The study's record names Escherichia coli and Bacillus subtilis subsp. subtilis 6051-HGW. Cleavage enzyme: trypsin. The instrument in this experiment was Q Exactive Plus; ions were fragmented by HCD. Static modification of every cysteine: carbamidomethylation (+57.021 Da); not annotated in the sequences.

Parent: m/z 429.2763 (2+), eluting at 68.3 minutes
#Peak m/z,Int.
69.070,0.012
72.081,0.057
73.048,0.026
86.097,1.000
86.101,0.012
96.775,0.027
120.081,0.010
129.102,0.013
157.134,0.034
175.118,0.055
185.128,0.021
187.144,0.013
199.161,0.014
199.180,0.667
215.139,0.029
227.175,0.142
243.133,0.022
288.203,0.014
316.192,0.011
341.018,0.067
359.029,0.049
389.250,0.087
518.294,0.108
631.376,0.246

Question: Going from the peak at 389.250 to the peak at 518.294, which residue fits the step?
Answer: The two peaks differ by 129.044; this matches glutamate (E), residue mass 129.043.

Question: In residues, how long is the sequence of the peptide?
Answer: The peptide is 7 residues long.

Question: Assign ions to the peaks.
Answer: {"y1+ +R": 175.118, "y2+ +I": 288.203, "y3+ +T": 389.250, "y4+ +E": 518.294, "y5+ +L": 631.376, "y5++": 316.192, "b2+ +LI": 227.175, "a2+": 199.180, "int TI-CO": 187.144, "int TI": 215.139, "int LE": 243.133, "Imm-L/I": 86.097}

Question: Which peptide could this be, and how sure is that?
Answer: {"LILETIR": "99%"}

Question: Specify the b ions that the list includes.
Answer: b2.

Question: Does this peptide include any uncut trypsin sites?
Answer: None.

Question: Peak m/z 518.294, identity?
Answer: m/z 518.294 corresponds to y4+, i.e. the last 4 residues (ETIR), charge 1+.

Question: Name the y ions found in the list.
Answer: y1, y2, y3, y4 and y5.